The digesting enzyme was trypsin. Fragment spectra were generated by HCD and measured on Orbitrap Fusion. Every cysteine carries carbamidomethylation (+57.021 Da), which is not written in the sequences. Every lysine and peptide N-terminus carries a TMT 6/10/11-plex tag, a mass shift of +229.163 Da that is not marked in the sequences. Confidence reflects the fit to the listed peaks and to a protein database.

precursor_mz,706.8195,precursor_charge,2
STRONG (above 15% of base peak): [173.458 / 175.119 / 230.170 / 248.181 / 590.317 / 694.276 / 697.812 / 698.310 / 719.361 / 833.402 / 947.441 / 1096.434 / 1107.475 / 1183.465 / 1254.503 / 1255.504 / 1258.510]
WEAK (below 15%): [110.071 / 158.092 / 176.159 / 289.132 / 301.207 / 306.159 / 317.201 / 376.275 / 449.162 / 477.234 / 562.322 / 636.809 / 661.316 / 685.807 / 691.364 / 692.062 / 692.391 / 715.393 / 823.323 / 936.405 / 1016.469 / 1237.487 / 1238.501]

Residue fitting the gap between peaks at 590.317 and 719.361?
Gap: 129.044 | Match: glutamate (E) | Residue mass: 129.043

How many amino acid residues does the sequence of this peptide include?
9 residues long.

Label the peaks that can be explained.
- 158.092: y(1)-NH3
- 175.119: y(1)
- 230.170: whole tag
- 289.132: y(2)-NH3
- 306.159: y(2)
- 317.201: b(1)
- 449.162: y(3)-NH3
- 477.234: b(2)
- 562.322: a(3)
- 590.317: b(3)
- 691.364: a(4)
- 694.276: y(5)
- 697.812: precursor-H2O++
- 698.310: precursor-NH3++
- 719.361: b(4)
- 823.323: y(6)
- 833.402: b(5)
- 936.405: y(7)
- 947.441: b(6)
- 1096.434: y(8)
- 1107.475: b(7)
- 1238.501: b(8)

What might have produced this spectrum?
SCLENNCMR
Posterior probability: 99%

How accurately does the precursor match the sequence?
That is an error of +2.5 ppm, since the calculated m/z is 706.8177.